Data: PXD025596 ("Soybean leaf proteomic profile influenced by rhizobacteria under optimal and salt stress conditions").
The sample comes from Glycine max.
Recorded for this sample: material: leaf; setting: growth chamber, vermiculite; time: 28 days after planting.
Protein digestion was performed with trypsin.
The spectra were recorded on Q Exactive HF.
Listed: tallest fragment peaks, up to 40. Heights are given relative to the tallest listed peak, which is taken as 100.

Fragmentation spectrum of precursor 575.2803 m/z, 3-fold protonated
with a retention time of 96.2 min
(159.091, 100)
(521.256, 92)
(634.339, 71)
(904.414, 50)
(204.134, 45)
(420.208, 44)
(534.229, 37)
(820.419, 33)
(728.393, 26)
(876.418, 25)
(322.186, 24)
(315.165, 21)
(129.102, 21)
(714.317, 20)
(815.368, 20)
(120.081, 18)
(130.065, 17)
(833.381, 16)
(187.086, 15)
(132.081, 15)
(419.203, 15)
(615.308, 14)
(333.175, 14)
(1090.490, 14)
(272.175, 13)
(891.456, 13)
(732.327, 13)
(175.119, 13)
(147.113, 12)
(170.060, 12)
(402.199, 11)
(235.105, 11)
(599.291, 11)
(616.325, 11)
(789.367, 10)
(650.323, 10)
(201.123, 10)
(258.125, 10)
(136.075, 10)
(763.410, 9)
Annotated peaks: {"y1+": 147.11, "y2+": 204.13, "y3+": 333.18, "y4+": 420.21, "y5+": 521.26, "y6+": 634.34, "y7+": 820.42, "y8+": 891.46, "b3+": 419.20, "b4+": 534.23, "b6+": 732.33, "b7+": 833.38, "b8+": 904.41, "b9+": 1090.49, "b14++": 789.37, "y1-H2O+": 129.10, "y3-H2O+": 315.17, "y4-H2O+": 402.20, "y6-H2O+": 616.33, "b6-H2O+": 714.32, "b7-H2O+": 815.37, "a2+": 235.11, "a8+": 876.42, "AW internal": 258.13, "immonium F": 120.08, "immonium W": 159.09}
Best candidate: DFRDPTTAWLTSEGK (65%) / DFRDPTTAWITSEGK (30%)
Neutral mass: 1722.819 Da